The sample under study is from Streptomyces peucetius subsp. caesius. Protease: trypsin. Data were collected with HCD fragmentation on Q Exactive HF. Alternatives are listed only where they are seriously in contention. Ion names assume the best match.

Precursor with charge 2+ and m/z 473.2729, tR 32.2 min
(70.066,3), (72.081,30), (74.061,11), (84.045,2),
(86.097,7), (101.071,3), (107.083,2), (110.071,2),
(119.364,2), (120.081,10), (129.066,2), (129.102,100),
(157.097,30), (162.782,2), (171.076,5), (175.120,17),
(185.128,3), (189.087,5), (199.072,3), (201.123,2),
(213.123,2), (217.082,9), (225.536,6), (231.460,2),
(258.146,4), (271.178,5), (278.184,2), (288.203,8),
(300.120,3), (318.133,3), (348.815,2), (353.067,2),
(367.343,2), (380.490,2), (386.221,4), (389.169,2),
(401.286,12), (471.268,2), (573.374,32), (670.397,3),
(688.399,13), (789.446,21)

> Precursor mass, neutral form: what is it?
944.531 Da [(m/z − 1.00728) × 2].

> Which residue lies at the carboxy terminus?
It is arginine (R).

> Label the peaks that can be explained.
175.12	y1
288.20	y2
401.29	y3
573.37	y5
688.40	y6
789.45	y7
157.10	b2
258.15	b3
271.18	y2-NH3
278.18	y5-H2O++
670.40	y6-H2O
386.22	y7-H2O++
129.10	a2
185.13	internal AI
189.09	internal TD-CO
199.07	internal TD-H2O
201.12	internal VT
217.08	internal TD
389.17	internal TDTA
72.08	Imm-V
74.06	Imm-T
86.10	Imm-L/I

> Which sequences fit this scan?
GVTDTAIIR
Estimated probability: 99%
Not ruled out: -